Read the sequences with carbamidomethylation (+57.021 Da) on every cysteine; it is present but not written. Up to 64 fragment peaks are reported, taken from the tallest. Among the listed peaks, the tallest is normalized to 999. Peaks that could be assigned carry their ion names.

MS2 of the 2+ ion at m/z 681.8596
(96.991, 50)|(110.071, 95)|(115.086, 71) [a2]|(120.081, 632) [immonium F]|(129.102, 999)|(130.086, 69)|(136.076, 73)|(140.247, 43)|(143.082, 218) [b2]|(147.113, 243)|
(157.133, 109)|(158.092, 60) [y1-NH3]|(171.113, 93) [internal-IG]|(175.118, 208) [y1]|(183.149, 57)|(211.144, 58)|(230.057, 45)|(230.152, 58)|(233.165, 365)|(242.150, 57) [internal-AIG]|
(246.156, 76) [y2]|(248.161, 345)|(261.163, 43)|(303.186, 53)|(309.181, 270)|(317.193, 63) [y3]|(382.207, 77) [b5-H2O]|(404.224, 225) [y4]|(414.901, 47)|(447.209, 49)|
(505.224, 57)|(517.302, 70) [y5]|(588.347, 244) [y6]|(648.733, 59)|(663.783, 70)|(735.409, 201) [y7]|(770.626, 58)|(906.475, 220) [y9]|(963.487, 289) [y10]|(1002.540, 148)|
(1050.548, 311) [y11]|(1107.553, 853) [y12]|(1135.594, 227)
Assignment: AAIGSGGNFALSAAR, confident, 99%
Modifications: none
Molecular formula: C58H95N19O19
Precursor error: -0.4 ppm
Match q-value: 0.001
Protein's organism: Helicobacter pylori
Neutral mass: 1361.705 Da
Order not shown by the fragments: G7-N8

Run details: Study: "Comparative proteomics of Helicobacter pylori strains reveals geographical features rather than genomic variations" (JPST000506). Sample details: organism: Helicobacter pylori. The digesting enzyme was trypsin.